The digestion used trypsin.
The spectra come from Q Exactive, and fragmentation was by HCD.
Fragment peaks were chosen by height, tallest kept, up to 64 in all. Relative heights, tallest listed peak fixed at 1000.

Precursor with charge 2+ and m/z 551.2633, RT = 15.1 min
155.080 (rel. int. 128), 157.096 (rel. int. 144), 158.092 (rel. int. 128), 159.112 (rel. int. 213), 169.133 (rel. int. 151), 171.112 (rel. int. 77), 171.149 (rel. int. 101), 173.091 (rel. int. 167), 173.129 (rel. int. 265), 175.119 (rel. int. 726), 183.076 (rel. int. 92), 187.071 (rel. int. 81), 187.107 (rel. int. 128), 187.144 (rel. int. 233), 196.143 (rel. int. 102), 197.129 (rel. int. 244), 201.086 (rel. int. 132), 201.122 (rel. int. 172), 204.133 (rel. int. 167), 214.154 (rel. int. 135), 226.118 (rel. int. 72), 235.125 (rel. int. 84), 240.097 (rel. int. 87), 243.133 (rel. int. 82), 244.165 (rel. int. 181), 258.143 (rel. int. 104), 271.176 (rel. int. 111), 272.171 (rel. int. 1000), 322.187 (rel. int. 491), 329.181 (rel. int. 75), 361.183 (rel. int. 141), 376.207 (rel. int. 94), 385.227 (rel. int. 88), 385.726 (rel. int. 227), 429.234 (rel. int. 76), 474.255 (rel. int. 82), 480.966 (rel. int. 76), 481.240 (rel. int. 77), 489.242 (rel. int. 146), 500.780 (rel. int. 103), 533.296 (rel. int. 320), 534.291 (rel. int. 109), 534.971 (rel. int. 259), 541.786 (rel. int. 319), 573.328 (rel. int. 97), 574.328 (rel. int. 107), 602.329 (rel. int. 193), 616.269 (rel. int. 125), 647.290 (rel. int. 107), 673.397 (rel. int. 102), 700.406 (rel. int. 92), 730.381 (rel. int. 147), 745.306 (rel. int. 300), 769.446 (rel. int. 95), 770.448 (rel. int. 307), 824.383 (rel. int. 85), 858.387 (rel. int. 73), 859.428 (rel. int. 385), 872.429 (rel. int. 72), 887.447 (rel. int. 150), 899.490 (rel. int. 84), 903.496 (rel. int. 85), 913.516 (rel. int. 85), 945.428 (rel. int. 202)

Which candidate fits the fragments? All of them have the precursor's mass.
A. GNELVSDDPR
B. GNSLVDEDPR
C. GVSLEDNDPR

Candidate C, GVSLEDNDPR.

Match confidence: 99%
Peak labels:
157.096 → b2
158.092 → y1-NH3
175.119 → y1
226.118 → b3-H2O
272.171 → y2
429.234 → int(VSLE)
616.269 → y5
745.306 → y6
858.387 → y7
945.428 → y8
Further peaks fit a co-eluting peptide: QLEQLQGER/2 at m/z 550.79, with y3 361.183, y4 489.242, y6 730.381, y7 859.428